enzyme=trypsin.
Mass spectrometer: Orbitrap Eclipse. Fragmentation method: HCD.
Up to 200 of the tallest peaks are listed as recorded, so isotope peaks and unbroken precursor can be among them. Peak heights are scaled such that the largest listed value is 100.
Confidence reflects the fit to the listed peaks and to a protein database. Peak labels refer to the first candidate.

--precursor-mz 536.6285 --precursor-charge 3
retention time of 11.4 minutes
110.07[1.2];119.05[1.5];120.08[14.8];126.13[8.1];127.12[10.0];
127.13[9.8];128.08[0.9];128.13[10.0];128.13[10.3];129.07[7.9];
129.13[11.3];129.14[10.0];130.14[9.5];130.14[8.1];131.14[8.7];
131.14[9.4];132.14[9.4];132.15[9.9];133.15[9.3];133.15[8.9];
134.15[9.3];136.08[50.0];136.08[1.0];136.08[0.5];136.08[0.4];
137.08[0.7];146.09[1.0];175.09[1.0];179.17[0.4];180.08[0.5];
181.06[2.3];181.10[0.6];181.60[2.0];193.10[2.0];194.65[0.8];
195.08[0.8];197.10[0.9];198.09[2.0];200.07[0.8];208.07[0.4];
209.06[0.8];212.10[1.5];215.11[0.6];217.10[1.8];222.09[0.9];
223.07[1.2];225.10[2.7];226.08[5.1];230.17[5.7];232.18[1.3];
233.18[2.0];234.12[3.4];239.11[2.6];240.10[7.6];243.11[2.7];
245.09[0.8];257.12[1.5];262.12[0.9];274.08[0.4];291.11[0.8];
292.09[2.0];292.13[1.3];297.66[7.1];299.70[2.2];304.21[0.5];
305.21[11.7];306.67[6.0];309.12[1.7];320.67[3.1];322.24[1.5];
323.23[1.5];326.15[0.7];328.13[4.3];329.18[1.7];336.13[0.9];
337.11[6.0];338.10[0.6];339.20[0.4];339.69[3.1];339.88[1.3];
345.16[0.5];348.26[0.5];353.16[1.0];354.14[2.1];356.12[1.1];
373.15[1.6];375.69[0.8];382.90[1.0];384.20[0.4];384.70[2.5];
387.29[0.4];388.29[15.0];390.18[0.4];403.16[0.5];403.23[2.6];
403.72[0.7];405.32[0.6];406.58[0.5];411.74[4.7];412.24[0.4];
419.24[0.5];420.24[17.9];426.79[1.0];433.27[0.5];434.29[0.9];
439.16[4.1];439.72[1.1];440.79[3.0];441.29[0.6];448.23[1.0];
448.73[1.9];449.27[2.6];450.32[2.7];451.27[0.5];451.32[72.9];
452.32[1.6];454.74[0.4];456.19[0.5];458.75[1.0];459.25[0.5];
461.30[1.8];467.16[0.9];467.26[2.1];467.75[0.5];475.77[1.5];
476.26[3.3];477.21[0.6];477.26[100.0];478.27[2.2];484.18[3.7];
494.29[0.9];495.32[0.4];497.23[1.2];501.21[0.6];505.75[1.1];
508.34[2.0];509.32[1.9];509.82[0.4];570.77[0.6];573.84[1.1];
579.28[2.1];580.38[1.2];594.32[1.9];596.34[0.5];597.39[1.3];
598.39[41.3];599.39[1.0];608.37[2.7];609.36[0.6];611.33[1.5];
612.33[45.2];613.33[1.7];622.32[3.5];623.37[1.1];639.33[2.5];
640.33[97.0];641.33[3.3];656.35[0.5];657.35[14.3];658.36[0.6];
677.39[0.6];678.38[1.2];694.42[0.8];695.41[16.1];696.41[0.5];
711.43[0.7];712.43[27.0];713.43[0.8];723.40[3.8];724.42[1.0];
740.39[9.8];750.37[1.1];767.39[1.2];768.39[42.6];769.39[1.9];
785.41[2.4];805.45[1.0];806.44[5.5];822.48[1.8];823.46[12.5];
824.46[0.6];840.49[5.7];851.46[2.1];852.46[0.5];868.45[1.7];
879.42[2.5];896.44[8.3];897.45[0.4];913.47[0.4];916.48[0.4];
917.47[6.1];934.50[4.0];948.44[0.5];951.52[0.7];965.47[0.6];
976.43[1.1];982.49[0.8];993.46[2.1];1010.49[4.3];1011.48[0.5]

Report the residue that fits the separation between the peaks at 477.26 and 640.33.
The distance between the peaks is 163.07, which fits the residue mass of tyrosine (Y), 163.06.

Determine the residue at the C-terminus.
It is lysine (K).

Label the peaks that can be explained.
y1 +K[TMTpro] (451.32), y2 +F (598.39), y2^2 (299.70), y3 +N (712.43), y4 +Q (840.49), b1 +[TMTpro]-D (420.24), b2 +G (477.26), b3 +Y (640.33), b4 +Q (768.39), b5 +Q (896.44), b6 +N (1010.49), y1-17 (434.29), y2-18 (580.38), y3-18 (694.42), y3-17 (695.41), y4-18 (822.48), y4-17 (823.46), y4-17^2 (412.24), y5-17 (951.52), y5-17^2 (476.26), b2-18 (459.25), b3-18 (622.32), b4-18 (750.37), b5-17 (879.42), b6-17 (993.46), a2 (449.27), a3 (612.33), a4 (740.39), a5 (868.45), a6 (982.49), int QN-28 (215.11), int NF-28 (234.12), int QN (243.11), int QQ (257.12), int NF (262.12), int YQ (292.13), int QNF (390.18), int GYQQ (477.21), immonium F (120.08), immonium Y (136.08), cleaved tag (305.21), tag reporter (126.13), tag reporter (127.12), tag reporter (127.13), tag reporter (128.13), tag reporter (128.13), tag reporter (129.13), tag reporter (129.14), tag reporter (130.14), tag reporter (130.14), tag reporter (131.14), tag reporter (131.14), tag reporter (132.14), tag reporter (132.15), tag reporter (133.15), tag reporter (133.15), tag reporter (134.15), y1 iso1 (452.32), b2 iso1 (478.27), y2 iso1 (599.39), a3 iso1 (613.33), b3 iso1 (641.33), y3-17 iso1 (696.41), b4 iso1 (769.39), y4-17 iso1 (824.46), b5 iso1 (897.45)

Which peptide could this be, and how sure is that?
[TMTpro]-DGYQQNFK[TMTpro] - 99%

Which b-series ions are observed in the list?
b1, b2, b3, b4, b5 and b6.